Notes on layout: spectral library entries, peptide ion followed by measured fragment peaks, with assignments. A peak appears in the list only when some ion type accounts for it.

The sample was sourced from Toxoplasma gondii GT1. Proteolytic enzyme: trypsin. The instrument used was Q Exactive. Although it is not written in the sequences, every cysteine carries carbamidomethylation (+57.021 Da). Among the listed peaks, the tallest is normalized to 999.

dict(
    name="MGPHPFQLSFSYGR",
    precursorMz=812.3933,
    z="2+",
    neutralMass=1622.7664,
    mz=[120.081, 136.076, 175.119, 201.123, 207.124, 235.119, 286.122, 292.141, 395.186, 423.181, 669.833, 716.335, 718.359, 746.869, 803.882, 829.421, 908.441, 957.476, 1104.548, 1183.593, 1201.600, 1338.661],
    RelativeIntensity=[68, 46, 57, 30, 115, 127, 61, 42, 292, 226, 31, 76, 49, 58, 30, 73, 34, 65, 84, 30, 999, 81],
    ann=["Imm-F", "Imm-Y", "y1", "int(LS)", "int(PH-CO)", "int(PH)", "b3", "int(GPH)", "a4", "b4", "y11^2", "y6", "y12^2", "y13^2", "precursor-NH3^2", "y7", "b8", "y8", "y9", "y10-H2O", "y10", "y11"]
)
Reliability: very strong

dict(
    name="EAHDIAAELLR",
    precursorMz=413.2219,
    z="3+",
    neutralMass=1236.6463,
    mz=[86.097, 102.055, 158.092, 175.119, 288.203, 401.287, 435.162, 453.173, 530.330, 548.242, 601.366, 637.292],
    RelativeIntensity=[999, 115, 68, 299, 111, 227, 137, 103, 211, 98, 166, 90],
    ann=["Imm-L/I", "a1", "y1-NH3", "y1", "y2", "y3", "b4-H2O", "b4", "y4", "b5-H2O", "y5", "b6"]
)
Reliability: very strong

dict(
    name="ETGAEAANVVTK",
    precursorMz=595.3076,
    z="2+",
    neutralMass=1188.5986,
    mz=[84.045, 84.081, 129.103, 147.113, 248.160, 270.108, 341.146, 347.229, 560.336, 631.379, 702.417, 831.460, 959.507],
    RelativeIntensity=[358, 525, 879, 407, 345, 340, 389, 383, 257, 669, 999, 608, 388],
    ann=["Imm-E-H2O", "Imm-K-NH3", "y1-H2O", "y1", "y2", "b3-H2O", "b4-H2O", "y3", "y5", "y6", "y7", "y8", "y10"]
)
Reliability: very strong